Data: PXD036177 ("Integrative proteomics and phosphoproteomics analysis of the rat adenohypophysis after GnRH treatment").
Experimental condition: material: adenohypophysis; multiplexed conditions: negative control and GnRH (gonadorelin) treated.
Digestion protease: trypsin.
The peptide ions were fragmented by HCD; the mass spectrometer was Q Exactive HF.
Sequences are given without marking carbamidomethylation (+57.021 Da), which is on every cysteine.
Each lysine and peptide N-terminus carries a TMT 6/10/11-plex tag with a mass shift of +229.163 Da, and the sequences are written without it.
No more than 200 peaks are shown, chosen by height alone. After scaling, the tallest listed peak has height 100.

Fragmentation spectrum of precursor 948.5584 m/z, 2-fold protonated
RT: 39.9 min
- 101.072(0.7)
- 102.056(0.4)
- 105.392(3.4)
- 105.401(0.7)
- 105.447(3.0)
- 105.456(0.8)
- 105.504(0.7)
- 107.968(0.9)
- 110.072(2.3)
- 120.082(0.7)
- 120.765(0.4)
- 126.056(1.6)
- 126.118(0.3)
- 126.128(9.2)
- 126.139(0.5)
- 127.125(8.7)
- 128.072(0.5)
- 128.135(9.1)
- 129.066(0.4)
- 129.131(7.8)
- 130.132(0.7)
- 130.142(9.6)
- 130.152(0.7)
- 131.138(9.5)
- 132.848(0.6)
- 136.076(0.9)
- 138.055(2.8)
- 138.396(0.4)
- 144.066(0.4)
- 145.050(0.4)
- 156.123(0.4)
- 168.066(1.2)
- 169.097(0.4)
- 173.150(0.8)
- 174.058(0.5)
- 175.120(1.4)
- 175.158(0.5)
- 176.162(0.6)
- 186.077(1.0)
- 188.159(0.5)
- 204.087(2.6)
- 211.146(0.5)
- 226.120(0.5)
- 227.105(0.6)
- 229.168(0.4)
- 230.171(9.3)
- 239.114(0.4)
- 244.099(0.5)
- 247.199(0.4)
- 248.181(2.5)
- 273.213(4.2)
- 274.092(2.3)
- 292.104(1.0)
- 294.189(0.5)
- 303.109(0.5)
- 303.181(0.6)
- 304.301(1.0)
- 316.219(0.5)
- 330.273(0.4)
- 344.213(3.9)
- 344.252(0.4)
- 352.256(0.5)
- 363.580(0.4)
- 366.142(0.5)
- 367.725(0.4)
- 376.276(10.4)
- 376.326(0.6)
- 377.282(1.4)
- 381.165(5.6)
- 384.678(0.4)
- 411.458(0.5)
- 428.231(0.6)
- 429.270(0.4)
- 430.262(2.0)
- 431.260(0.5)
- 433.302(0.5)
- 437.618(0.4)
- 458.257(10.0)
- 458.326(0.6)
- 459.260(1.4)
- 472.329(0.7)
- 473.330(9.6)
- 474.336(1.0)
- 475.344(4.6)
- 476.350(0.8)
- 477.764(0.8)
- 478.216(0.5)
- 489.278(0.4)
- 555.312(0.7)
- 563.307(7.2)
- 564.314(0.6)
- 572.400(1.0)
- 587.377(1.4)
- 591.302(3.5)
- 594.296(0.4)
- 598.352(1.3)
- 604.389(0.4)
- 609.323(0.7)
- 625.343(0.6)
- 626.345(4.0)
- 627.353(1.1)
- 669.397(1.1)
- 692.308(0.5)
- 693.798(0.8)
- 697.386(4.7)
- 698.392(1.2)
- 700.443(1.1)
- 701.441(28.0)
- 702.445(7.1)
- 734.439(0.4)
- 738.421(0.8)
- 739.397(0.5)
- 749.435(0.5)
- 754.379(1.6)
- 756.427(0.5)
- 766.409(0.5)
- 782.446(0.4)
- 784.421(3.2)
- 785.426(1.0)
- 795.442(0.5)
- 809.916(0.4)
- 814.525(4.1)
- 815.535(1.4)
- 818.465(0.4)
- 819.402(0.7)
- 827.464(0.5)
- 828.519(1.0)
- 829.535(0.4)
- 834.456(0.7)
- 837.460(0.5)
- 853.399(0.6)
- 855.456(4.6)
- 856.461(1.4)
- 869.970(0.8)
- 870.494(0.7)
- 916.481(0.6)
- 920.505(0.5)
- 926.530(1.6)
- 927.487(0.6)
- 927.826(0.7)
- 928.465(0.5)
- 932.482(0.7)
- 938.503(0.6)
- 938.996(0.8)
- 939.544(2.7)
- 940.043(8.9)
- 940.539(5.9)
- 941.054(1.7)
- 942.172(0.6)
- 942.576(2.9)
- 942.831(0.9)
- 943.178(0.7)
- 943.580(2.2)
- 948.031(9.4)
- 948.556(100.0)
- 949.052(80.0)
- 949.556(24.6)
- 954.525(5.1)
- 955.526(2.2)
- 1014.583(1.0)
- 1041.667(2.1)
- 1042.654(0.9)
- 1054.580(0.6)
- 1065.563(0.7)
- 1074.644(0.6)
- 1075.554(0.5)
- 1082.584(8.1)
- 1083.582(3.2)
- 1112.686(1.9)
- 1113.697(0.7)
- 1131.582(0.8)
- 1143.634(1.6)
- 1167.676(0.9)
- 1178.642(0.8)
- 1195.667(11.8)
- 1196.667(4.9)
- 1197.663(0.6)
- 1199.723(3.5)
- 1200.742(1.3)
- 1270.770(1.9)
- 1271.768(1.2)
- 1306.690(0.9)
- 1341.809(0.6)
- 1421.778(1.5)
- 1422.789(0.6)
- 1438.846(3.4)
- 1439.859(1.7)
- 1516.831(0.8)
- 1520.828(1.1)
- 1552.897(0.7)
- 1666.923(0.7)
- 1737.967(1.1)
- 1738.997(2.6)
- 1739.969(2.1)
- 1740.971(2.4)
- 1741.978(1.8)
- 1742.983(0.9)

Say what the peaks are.
- 376.276: y1+ +K
- 475.344: y2+ +V
- 604.389: y3+ +E
- 701.441: y4+ +P
- 814.525: y5+ +I
- 942.576: y6+ +Q
- 1041.667: y7+ +V
- 1112.686: y8+ +A
- 1199.723: y9+ +S
- 1270.770: y10+ +A
- 1341.809: y11+ +A
- 1438.846: y12+ +P
- 1552.897: y13+ +N
- 344.213: b1+ +N
- 458.257: b2+ +N
- 555.312: b3+ +P
- 626.345: b4+ +A
- 697.386: b5+ +A
- 784.421: b6+ +S
- 855.456: b7+ +A
- 954.525: b8+ +V
- 1082.584: b9+ +Q
- 1195.667: b10+ +I
- 1421.778: b12+ +PE
- 1520.828: b13+ +V
- 458.326: y2-NH3+
- 609.323: b4-NH3+
- 766.409: b6-H2O+
- 1065.563: b9-NH3+
- 1178.642: b10-NH3+
- 316.219: a1+
- 430.262: a2+
- 598.352: a4+
- 756.427: a6+
- 827.464: a7+
- 926.530: a8+
- 1054.580: a9+
- 1167.676: a10+
- 939.544: precursor-H2O++
- 940.043: precursor-NH3++
- 948.556: precursor++
- 169.097: internal PA
- 211.146: internal IP
- 227.105: internal PE
- 101.072: Imm-Q
- 102.056: Imm-E
- 230.171: whole tag
- 126.118: tag reporter
- 126.128: tag reporter
- 127.125: tag reporter
- 128.135: tag reporter
- 129.131: tag reporter
- 130.132: tag reporter
- 130.142: tag reporter
- 131.138: tag reporter
- 377.282: y1+ 13C
- 459.260: b2+ 13C
- 476.350: y2+ 13C
- 627.353: b4+ 13C
- 698.392: b5+ 13C
- 702.445: y4+ 13C
- 785.426: b6+ 13C
- 815.535: y5+ 13C
- 856.461: b7+ 13C
- 940.539: precursor-NH3++ 13C
- 943.580: y6+ 13C
- 949.052: precursor++ 13C
- 949.556: precursor++ 13C2
- 955.526: b8+ 13C
- 1083.582: b9+ 13C
- 1113.697: y8+ 13C
- 1196.667: b10+ 13C
- 1197.663: b10+ 13C2
- 1271.768: y10+ 13C
- 1422.789: b12+ 13C
- 1439.859: y12+ 13C

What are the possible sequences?
NNPAASAVQIPEVK
Certainty: fairly high, 90%

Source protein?
Zinc finger RNA-binding protein (Zfr, Q562A2), residues 527 to 540.